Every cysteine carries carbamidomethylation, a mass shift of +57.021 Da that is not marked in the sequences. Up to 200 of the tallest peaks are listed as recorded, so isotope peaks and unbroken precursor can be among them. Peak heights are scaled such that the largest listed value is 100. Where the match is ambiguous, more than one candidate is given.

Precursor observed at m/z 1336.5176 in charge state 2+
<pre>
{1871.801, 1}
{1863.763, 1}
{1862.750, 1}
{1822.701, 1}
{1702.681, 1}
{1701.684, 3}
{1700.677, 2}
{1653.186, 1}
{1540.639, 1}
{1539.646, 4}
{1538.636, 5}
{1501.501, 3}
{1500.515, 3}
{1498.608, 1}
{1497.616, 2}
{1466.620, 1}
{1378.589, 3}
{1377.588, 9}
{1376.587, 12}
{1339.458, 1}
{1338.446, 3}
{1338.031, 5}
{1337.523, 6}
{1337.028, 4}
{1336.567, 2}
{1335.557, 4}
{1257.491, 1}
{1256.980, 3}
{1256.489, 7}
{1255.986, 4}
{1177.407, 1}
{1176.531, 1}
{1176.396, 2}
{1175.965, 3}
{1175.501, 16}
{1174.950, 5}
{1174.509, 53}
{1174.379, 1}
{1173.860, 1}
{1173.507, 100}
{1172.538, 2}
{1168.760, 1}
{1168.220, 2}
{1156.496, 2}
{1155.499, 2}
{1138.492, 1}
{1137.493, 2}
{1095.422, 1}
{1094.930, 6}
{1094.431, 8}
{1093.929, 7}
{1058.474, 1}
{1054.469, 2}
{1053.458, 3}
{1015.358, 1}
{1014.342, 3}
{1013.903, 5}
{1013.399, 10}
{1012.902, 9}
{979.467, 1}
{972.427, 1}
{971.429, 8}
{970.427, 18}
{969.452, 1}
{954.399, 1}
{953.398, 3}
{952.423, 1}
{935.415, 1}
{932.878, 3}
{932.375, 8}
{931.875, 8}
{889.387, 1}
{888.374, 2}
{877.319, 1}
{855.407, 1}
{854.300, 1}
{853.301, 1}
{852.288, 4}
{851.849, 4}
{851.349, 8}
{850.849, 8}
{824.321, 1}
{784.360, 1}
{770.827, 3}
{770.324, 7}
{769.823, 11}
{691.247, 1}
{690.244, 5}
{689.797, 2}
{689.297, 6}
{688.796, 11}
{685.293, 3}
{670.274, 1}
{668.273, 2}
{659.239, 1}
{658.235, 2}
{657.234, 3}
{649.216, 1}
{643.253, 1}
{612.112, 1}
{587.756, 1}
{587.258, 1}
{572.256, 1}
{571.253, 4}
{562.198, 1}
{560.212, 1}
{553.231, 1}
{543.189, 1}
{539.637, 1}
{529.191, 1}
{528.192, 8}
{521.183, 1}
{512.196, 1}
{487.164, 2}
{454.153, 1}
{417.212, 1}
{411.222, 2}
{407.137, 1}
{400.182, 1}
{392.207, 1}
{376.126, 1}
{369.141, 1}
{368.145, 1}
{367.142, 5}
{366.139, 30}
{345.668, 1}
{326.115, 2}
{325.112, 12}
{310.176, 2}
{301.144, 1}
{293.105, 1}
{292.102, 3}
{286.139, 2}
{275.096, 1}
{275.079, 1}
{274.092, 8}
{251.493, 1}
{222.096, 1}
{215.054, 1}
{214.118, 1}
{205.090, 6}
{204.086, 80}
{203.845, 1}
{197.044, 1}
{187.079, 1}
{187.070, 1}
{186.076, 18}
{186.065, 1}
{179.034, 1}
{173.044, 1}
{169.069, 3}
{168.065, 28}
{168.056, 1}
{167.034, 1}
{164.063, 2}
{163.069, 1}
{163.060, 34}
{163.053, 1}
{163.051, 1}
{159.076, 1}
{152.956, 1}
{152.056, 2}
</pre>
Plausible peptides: no confident match
Neutral mass: 2671.021 Da

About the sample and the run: The proteins underwent trypsin digestion. Ion dissociation was performed by HCD.